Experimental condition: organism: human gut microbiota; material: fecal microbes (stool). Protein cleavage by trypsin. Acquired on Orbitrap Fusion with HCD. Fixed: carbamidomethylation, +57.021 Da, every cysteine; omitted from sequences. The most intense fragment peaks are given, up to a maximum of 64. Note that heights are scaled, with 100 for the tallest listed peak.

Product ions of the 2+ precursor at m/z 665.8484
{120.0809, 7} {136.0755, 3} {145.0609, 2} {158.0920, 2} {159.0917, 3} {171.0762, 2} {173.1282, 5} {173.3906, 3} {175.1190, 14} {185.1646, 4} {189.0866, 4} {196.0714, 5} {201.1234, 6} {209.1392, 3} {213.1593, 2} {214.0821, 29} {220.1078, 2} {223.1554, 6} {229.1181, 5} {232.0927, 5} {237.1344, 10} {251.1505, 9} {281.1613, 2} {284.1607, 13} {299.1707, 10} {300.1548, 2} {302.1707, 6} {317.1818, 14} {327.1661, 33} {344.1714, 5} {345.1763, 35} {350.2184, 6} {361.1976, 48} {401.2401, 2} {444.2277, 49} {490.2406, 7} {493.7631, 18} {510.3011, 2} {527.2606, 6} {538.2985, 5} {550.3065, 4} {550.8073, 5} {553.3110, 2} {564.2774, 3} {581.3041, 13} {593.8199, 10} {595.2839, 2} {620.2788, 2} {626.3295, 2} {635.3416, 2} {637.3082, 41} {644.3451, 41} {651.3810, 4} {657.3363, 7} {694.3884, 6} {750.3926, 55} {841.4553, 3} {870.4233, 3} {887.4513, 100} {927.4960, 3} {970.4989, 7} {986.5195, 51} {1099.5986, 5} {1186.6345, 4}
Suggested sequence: (carb)-TSIVHLFEWR
Match probability: 0.90
PTMs: carbamylation on the N-terminus; Formula: C62H91N17O16; Calculated monoisotopic mass: 1329.6830 Da; Precursor mass error: -0.5 ppm; Backbone bonds with an ion: 9 of 9; Precursor neutral mass: 1329.682 Da
Explained peaks:
- 175.12: y1
- 361.20: y2
- 490.24: y3
- 637.31: y4
- 750.39: y5
- 887.45: y6
- 444.23: y6++
- 986.52: y7
- 493.76: y7++
- 1099.60: y8
- 550.31: y8++
- 1186.63: y9
- 593.82: y9++
- 145.06: b1
- 232.09: b2
- 345.18: b3
- 581.30: b5
- 694.39: b6
- 841.46: b7
- 970.50: b8
- 158.09: y1-NH3
- 344.17: y2-NH3
- 620.28: y4-NH3
- 870.42: y6-NH3
- 214.08: b2-H2O
- 327.17: b3-H2O
- 317.18: a3
- 553.31: a5
- 657.34: precursor-NH3++
- 173.13: int SI-CO
- 185.16: int IV-CO
- 201.12: int SI
- 209.14: int VH-CO
- 213.16: int IV
- 223.16: int HL-CO
- 237.13: int VH
- 251.15: int HL
- 350.22: int IVH
- 527.26: int HLFE
- 120.08: F immonium
- 159.09: W immonium
- 550.81: y8++ isotope